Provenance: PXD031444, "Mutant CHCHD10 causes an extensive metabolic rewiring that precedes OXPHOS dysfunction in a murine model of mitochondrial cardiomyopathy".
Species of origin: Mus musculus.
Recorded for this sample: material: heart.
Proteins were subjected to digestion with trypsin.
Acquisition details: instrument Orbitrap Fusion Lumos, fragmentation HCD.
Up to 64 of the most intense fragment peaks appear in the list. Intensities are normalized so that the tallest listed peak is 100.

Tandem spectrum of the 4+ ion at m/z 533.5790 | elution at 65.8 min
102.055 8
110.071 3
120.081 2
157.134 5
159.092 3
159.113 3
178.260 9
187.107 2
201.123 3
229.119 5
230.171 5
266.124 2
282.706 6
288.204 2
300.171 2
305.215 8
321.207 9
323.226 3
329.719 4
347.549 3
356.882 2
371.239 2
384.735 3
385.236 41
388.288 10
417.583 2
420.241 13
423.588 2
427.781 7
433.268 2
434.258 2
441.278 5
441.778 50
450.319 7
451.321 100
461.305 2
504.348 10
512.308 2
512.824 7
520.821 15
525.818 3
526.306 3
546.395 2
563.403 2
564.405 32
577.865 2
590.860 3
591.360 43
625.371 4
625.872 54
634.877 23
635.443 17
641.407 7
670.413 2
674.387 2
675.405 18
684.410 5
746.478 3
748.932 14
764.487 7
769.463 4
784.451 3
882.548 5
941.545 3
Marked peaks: 451.321 is y_1 | 564.405 is y_2 | 282.706 is y_2^2 | 635.443 is y_3 | 764.487 is y_4 | 504.348 is b_2 | 641.407 is b_3 | 321.207 is b_3^2 | 769.463 is b_4 | 385.236 is b_4^2 | 882.548 is b_5 | 441.778 is b_5^2 | 356.882 is b_6^3 | 591.360 is b_7^2 | 634.877 is b_8^2 | 423.588 is b_8^3 | 684.410 is b_9^2 | 748.932 is b_10^2 | 784.451 is b_11^2 | 546.395 is y_2-H2O | 746.478 is y_4-H2O | 433.268 is b_5-NH3^2 | 525.818 is b_6-H2O^2 | 526.306 is b_6-NH3^2 | 625.872 is b_8-H2O^2 | 675.405 is b_9-H2O^2 | 159.113 is SV-CO internal | 187.107 is SV internal | 201.123 is LS internal | 229.119 is VE internal | 266.124 is HQ internal | 300.171 is LW internal | 102.055 is imm(E) | 110.071 is imm(H) | 159.092 is imm(W) | 305.215 is whole tag
Interpretation: [TMTpro]-KAHQLWLSVEALK[TMTpro]
Confidence: 0.70
Next best: K[TMTpro]AHQLWLSVEALK[TMTpro] (confidence 0.25)
The fragments leave the site open.
Source protein: MICOS complex subunit Mic60 (Immt, Q8CAQ8) | Location: 564-576 | Neutral mass: 2130.287 Da